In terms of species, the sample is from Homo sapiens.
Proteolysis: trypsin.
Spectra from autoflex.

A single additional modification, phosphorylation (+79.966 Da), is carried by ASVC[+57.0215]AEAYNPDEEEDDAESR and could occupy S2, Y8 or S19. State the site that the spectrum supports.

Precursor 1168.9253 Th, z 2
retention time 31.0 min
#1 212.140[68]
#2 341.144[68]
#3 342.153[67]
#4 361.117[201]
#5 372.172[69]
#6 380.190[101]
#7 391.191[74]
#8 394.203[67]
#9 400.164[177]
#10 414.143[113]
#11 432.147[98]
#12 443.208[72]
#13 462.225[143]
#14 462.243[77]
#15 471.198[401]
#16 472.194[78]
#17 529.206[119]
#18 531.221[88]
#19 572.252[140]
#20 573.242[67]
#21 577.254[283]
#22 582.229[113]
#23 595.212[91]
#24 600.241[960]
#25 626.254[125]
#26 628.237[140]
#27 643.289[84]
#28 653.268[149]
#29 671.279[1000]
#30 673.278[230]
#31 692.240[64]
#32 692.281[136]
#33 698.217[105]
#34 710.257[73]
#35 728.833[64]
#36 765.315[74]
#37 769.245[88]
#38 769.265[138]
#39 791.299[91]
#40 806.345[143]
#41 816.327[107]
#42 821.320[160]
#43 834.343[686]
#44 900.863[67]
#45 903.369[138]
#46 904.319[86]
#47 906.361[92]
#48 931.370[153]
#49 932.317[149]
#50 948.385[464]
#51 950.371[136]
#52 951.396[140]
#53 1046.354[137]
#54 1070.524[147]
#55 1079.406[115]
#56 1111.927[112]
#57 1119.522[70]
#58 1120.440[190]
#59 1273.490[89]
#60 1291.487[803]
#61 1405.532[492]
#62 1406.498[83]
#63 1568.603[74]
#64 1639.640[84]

Site: S2. Peptide: AS[+79.9663]VC[+57.0215]AEAYNPDEEEDDAESR. b6 at 698.217, b7 at 769.265 and y14 at 1639.640 can be matched with the modification on S2, but not with it on Y8. Take y5 at 577.254, y11 at 1291.487 and y12 at 1405.532: this evidence fits S2 and not S19.

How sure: confident
Matched peaks:
* 361.117 = int. C[+57.0215]AE
* 391.191 = y3
* 400.164 = b4-H3PO4
* 462.225 = y4
* 471.198 = b5-H3PO4
* 577.254 = y5
* 600.241 = b6-H3PO4
* 671.279 = b7-H3PO4
* 692.281 = y6
* 698.217 = b6
* 769.265 = b7
* 821.320 = y7
* 834.343 = b8-H3PO4
* 904.319 = a8
* 932.317 = b8
* 948.385 = b9-H3PO4
* 950.371 = y8
* 1046.354 = b9
* 1079.406 = y9
* 1273.490 = y11-H2O
* 1291.487 = y11
* 1405.532 = y12
* 1568.603 = y13
* 1639.640 = y14